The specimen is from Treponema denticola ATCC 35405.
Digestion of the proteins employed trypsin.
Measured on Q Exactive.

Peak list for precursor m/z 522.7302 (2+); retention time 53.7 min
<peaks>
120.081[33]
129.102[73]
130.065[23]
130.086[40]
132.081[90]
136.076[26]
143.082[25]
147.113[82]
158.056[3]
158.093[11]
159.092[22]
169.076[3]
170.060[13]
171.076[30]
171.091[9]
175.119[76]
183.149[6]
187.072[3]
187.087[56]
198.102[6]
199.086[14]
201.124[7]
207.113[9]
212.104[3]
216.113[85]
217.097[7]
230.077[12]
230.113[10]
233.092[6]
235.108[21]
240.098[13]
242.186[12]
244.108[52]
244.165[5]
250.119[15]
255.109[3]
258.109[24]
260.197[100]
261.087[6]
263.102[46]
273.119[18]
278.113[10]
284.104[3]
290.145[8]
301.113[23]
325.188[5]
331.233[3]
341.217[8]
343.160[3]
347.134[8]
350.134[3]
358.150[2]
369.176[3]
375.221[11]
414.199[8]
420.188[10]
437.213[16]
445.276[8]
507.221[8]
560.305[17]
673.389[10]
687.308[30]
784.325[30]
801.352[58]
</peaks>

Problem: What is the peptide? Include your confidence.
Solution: GWNYSFDR [very high]

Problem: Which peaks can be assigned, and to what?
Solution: 216.113 = a2 | 175.119 = y1 | 801.352 = y6 | 244.108 = b2 | 120.081 = imm F | 687.308 = y5 | 784.325 = y6-NH3 | 136.076 = imm Y | 159.092 = imm W | 273.119 = y2-NH3 | 437.213 = y3 | 158.093 = y1-NH3 | 420.188 = y3-NH3 | 507.221 = y4-NH3 | 290.145 = y2 | 350.134 = internal-SFD | 358.150 = b3

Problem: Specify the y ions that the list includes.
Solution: y1, y2, y3, y5 and y6.